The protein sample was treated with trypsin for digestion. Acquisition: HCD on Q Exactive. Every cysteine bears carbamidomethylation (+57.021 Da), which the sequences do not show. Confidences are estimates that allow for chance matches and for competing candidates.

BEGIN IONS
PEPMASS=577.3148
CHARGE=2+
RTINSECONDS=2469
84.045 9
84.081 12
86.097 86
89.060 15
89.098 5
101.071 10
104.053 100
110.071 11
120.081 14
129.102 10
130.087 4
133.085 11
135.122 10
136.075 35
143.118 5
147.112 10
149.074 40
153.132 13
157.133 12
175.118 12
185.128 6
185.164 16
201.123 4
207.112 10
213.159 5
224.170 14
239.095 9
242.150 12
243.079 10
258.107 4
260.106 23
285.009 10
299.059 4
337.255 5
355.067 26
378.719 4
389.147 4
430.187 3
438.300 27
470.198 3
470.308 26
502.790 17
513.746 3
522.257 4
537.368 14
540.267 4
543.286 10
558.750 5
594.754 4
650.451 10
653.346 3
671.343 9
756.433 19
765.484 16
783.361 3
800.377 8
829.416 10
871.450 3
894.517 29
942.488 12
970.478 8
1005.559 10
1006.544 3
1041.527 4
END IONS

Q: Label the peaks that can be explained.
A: y1 (153.13), y2 (224.17), y3 (337.26), y4 (438.30), y5 (537.37), y6 (650.45), y7 (765.48), y8 (894.52), b2 (260.11), b3 (389.15), y1-H2O (135.12), y9-NH3 (1005.56), y9-H2O(2+) (502.79), b2-NH3 (243.08), internal LA-CO (157.13), internal LA (185.13), internal LV-CO (185.16), internal VT (201.12), internal LV (213.16), internal QE (258.11), imm. E-H2O (84.05), imm. L/I (86.10), imm. Q (101.07), imm. M (104.05)

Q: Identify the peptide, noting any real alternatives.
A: MQEDLVTLAK(+6.02) (confidence 99%)

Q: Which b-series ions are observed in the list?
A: b2 and b3.

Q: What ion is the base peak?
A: m/z 104.053 is identified as imm. M, representing the immonium ion of methionine.

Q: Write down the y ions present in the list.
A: y1, y2, y3, y4, y5, y6, y7 and y8.